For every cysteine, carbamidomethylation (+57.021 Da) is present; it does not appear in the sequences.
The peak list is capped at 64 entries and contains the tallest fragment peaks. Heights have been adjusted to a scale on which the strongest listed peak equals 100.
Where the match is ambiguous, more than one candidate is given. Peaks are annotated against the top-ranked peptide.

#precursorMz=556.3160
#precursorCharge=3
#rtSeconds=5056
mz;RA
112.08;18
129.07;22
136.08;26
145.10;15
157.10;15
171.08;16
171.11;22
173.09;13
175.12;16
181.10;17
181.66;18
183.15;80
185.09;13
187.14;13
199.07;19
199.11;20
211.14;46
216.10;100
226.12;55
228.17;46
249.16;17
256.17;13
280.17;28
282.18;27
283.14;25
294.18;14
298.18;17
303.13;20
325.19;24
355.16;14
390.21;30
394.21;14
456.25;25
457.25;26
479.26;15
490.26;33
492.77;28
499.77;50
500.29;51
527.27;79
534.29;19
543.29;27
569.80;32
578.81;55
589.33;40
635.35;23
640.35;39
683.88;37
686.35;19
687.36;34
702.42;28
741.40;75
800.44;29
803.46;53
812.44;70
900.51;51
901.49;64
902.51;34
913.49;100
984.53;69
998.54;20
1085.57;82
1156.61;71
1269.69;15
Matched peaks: none made
Rank 1: no peptide assigned
Precursor neutral mass: 1665.926 Da

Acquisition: Organism: Mycobacterium tuberculosis H37Rv. Digestion enzyme: trypsin. Acquired on Orbitrap Eclipse.